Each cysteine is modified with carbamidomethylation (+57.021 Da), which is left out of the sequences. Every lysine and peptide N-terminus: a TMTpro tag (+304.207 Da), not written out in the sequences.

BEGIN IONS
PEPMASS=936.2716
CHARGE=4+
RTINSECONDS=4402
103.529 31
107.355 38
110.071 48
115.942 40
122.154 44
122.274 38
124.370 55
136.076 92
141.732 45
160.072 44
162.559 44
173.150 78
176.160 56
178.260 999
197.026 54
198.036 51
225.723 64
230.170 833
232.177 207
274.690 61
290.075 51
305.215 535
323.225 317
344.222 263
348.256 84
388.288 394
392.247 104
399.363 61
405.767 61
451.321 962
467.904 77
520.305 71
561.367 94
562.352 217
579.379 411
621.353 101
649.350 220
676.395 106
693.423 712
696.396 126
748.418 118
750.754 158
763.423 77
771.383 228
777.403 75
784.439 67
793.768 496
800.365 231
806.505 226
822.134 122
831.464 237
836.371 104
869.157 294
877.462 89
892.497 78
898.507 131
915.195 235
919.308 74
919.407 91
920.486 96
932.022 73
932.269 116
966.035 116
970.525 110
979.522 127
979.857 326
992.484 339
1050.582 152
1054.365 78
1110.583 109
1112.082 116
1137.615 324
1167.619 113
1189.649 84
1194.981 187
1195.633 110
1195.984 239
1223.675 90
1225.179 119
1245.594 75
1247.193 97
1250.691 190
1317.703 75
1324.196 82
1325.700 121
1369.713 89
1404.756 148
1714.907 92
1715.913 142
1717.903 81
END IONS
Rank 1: SQEVEDKTKEYELLSDELNQK
Probability correct: 99%
Chemical formula: C139[13C]28H273N31[15N]8O55; Precursor error: +2.8 ppm; From protein: Kinesin-1 heavy chain (Kif5b, Q61768); Position in protein: 506-526; Species: Mus musculus
Labelled peaks: 451.321 -> y1+ | 693.423 -> y3+ | 305.215 -> whole tag | 793.768 -> b12+++ | 579.379 -> y2+ | 992.484 -> b6+ | 979.857 -> b17+++ isotope | 1137.615 -> y7+ | 869.157 -> b14+++ | 831.464 -> b13+++ | 806.505 -> y4+ | 649.350 -> b3+ | 562.352 -> y2-NH3+ | 1250.691 -> y8+ | 750.754 -> b11+++ | 1050.582 -> y6+ | 979.522 -> b17+++ | 696.396 -> b10+++ | 748.418 -> b4+ | 932.269 -> prec-NH3++++ isotope | 676.395 -> y3-NH3+ | 392.247 -> b1+ | 621.353 -> a3+ | 561.367 -> y2-H2O+ | 136.076 -> imm. Y | 877.462 -> b5+ | 763.423 -> b8++ | 932.022 -> prec-NH3++++ | 520.305 -> b2+

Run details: The biological source of the sample is Mus musculus. For digestion, trypsin was used. The instrument was Orbitrap Fusion Lumos, and the fragmentation method was HCD.